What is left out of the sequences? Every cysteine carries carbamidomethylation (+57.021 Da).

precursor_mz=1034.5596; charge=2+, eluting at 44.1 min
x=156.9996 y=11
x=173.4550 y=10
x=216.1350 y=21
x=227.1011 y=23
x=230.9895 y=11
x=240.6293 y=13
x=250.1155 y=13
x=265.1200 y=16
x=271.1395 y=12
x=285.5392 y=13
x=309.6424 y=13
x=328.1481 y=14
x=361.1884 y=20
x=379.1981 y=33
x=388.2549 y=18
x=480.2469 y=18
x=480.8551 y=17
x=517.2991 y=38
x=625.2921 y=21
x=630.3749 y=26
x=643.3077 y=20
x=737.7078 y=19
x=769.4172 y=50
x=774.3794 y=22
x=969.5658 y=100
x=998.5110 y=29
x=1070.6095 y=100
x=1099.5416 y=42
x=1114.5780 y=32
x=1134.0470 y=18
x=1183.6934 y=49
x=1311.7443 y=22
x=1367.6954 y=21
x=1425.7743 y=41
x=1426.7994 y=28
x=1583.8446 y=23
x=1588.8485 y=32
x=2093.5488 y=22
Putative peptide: SKYTYNQITPEIIEQLK (very likely, 90%)
Mods: none
Chemical formula: C94H150N22O30
Theoretical neutral mass: 2067.0888 Da
Mass error: +7.6 ppm
Matched intensity: 66%
Bonds covered: 11 of 16
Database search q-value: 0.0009
Fragment assignments: 216.1350 b2 | 227.1011 internal PE | 265.1200 internal YT | 328.1481 internal TPE | 361.1884 b3-H2O | 379.1981 b3 | 388.2549 y3 | 480.2469 b4 | 517.2991 y4 | 625.2921 b5-H2O | 630.3749 y5 | 643.3077 b5 | 969.5658 y8 | 998.5110 b8 | 1070.6095 y9 | 1099.5416 b9 | 1183.6934 y10 | 1311.7443 y11 | 1425.7743 y12 | 1588.8485 y13

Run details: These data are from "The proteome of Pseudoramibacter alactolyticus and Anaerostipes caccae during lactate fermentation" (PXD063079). Species in the dataset: Anaerostipes caccae and Pseudoramibacter alactolyticus. The proteins were cleaved with trypsin. For these measurements the instrument was Q Exactive and fragmentation was done by HCD.